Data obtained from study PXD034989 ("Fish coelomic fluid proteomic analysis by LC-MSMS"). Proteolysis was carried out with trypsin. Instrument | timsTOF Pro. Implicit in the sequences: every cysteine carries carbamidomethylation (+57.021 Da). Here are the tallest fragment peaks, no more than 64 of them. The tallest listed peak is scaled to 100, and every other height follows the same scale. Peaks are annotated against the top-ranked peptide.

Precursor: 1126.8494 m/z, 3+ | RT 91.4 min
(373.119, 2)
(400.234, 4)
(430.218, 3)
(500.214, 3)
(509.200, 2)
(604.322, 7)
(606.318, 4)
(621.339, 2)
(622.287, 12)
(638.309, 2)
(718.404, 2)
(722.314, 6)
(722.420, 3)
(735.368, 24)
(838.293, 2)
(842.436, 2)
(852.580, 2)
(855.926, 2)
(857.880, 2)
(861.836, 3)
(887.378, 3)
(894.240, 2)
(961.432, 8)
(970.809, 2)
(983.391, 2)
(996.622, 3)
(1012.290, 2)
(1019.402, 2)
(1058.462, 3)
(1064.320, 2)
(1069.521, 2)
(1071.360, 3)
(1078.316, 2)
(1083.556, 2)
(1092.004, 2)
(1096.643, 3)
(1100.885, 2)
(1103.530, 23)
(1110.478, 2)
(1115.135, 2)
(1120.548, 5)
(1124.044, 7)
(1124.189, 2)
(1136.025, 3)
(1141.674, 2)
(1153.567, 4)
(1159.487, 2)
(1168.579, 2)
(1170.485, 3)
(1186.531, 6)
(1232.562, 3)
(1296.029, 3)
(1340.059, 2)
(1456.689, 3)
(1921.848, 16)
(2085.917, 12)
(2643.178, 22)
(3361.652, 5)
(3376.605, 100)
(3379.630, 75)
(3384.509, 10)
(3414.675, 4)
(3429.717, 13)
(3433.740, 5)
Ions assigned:
735.37  b6
1103.53  y9
622.29  b5
2085.92  y17
604.32  y5
400.23  y3
1456.69  b12
1232.56  y10
509.20  b4
Best hit: M[+15.9949]VFDLLPM[+15.9949]QSVYPYSVEDEPECIGFQPR
Estimated probability: 90%
Modified residues: oxidation on M1 and oxidation on M8
Chemical formula: C151H224N34O48S3
Precursor error: -0.9 ppm
Explained intensity: 19%
Backbone bonds with an ion: 9 of 27
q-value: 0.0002
Observed mass: 3377.526 Da